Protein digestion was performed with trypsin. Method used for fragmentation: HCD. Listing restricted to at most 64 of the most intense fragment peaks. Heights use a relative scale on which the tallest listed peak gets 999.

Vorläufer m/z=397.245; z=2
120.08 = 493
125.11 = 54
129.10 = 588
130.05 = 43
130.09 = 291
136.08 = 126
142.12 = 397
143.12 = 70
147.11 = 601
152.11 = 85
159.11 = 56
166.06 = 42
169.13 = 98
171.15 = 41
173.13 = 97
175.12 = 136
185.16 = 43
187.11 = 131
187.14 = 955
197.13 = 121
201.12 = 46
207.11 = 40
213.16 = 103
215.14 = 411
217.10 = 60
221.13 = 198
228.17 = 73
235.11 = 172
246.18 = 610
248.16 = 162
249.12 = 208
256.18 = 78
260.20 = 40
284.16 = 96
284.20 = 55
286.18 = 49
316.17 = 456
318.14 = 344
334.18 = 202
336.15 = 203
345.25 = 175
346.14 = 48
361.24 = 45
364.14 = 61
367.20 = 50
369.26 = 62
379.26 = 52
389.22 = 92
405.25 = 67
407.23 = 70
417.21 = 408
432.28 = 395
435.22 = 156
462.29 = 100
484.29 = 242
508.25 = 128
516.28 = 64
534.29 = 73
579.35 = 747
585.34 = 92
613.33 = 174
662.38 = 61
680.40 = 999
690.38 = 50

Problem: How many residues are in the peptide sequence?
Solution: A total of 7 residues.

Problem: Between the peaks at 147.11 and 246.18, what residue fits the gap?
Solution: The residue matching the gap of 99.07 is valine (V), residue mass 99.07.

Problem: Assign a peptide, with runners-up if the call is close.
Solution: ITFSVVK, probability 99%

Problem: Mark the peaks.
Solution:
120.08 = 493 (imm F)
125.11 = 54 (?)
129.10 = 588 (y1-H2O)
130.05 = 43 (?)
130.09 = 291 (y1-NH3)
136.08 = 126 (?)
142.12 = 397 (?)
143.12 = 70 (?)
147.11 = 601 (y1)
152.11 = 85 (?)
159.11 = 56 (?)
166.06 = 42 (?)
169.13 = 98 (?)
171.15 = 41 (?)
173.13 = 97 (?)
175.12 = 136 (?)
185.16 = 43 (?)
187.11 = 131 (?)
187.14 = 955 (a2)
197.13 = 121 (b2-H2O)
201.12 = 46 (?)
207.11 = 40 (internal-FS-CO)
213.16 = 103 (?)
215.14 = 411 (b2)
217.10 = 60 (internal-FS-H2O)
221.13 = 198 (internal-TF-CO)
228.17 = 73 (?)
235.11 = 172 (internal-FS)
246.18 = 610 (y2)
248.16 = 162 (?)
249.12 = 208 (internal-TF)
256.18 = 78 (?)
260.20 = 40 (?)
284.16 = 96 (?)
284.20 = 55 (?)
286.18 = 49 (?)
316.17 = 456 (internal-FSV-H2O)
318.14 = 344 (internal-TFS-H2O)
334.18 = 202 (internal-FSV)
336.15 = 203 (internal-TFS)
345.25 = 175 (y3)
346.14 = 48 (?)
361.24 = 45 (?)
364.14 = 61 (?)
367.20 = 50 (?)
369.26 = 62 (?)
379.26 = 52 (?)
389.22 = 92 (?)
405.25 = 67 (?)
407.23 = 70 (?)
417.21 = 408 (?)
432.28 = 395 (y4)
435.22 = 156 (internal-TFSV)
462.29 = 100 (?)
484.29 = 242 (?)
508.25 = 128 (?)
516.28 = 64 (?)
534.29 = 73 (?)
579.35 = 747 (y5)
585.34 = 92 (?)
613.33 = 174 (?)
662.38 = 61 (y6-H2O)
680.40 = 999 (y6)
690.38 = 50 (?)

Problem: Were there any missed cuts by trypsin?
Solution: There are none.